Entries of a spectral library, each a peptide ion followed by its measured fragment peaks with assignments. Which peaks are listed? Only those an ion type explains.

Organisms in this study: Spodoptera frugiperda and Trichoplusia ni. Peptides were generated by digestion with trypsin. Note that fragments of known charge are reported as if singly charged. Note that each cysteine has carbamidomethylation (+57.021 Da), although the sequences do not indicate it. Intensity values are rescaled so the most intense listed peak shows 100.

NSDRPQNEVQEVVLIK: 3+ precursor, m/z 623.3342
129.102 = 55 "y1-H2O" | 130.086 = 31 "y1-NH3" | 147.113 = 60 "y1" | 174.088 = 29 "a2" |
201.123 = 23 "internal EV-CO" | 202.082 = 21 "b2" | 213.160 = 11 "internal VL" | 226.119 = 17 "internal PQ" |
228.134 = 12 "internal VQ" | 229.118 = 17 "internal EV" | 244.093 = 13 "internal NE" | 258.109 = 26 "internal QE" |
260.197 = 38 "y2" | 328.186 = 20 "internal EVV" | 357.177 = 31 "internal EVQ" | 373.281 = 37 "y3" |
441.269 = 12 "internal EVVL" | 456.244 = 18 "internal VQEV" | 472.350 = 26 "y4" | 473.214 = 17 "b4" |
571.417 = 19 "y5" | 681.295 = 12 "b6-NH3" | 698.320 = 25 "b6" | 700.460 = 30 "y6" |
795.339 = 25 "b7-NH3" | 810.506 = 19 "y7-H2O" | 811.495 = 31 "y7-NH3" | 812.359 = 39 "b7" |
828.518 = 53 "y7" | 913.412 = 26 "a8" | 924.381 = 47 "b8-NH3" | 927.588 = 15 "y8" |
941.406 = 100 "b8" | 1040.477 = 14 "b9"
Est. probability: 99%

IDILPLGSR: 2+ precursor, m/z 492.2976
143.118 = 3 "internal LG-CO" | 158.092 = 3 "y1-NH3" | 171.113 = 2 "internal LG" | 175.119 = 13 "y1" |
183.149 = 7 "internal LP-CO" | 199.180 = 9 "internal IL-CO" | 201.123 = 13 "a2" | 211.144 = 5 "internal LP" |
227.175 = 4 "internal IL" | 229.118 = 28 "b2" | 245.127 = 1 "y2-NH3" | 268.165 = 3 "internal PLG" |
302.145 = 3 "y3-NH3" | 314.206 = 3 "a3" | 319.172 = 5 "y3" | 342.202 = 18 "b3" |
355.196 = 1 "internal PLGS" | 432.256 = 4 "y4" | 511.299 = 4 "y5-H2O" | 512.283 = 8 "y5-NH3" |
529.309 = 100 "y5" | 625.369 = 2 "y6-NH3" | 642.392 = 21 "y6" | 755.476 = 22 "y7" |
870.502 = 19 "y8"
Est. probability: 99%